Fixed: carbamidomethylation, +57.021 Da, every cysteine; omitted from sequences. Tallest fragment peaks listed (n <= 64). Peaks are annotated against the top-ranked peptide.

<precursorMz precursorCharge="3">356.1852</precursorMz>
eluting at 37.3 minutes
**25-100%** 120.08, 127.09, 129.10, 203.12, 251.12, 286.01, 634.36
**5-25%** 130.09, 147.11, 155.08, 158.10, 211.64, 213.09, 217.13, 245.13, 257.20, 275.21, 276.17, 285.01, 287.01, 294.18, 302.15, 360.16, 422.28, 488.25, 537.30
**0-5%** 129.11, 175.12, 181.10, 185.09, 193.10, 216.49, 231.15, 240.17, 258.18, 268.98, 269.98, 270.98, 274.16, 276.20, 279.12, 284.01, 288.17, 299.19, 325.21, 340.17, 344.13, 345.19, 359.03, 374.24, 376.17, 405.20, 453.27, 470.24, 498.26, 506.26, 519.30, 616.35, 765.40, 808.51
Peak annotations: {"y1 +K": 147.11, "y2 +K": 275.21, "y3 +F": 422.28, "y3(2+)": 211.64, "y4 +D": 537.30, "y5 +P": 634.36, "y6 +M": 765.40, "b2 +GP": 155.08, "b3 +F": 302.15, "y1-18": 129.10, "y1-17": 130.09, "y2-18": 257.20, "y2-17": 258.18, "y4-18": 519.30, "y5-18": 616.35, "a2": 127.09, "a3": 274.16, "internal-MPD": 344.13, "internal-PDF": 360.16, "internal-PFM": 376.17, "internal-PDFK": 488.25, "imm. F": 120.08}
Likeliest peptide: GPFMPDFKK, secure
Elemental formula: C51H75N11O12S
Mass error: +1.9 ppm
Precursor neutral mass: 1065.534 Da

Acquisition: The sample originates from Homo sapiens. Digestion of the proteins employed trypsin. Fragmentation was done with HCD.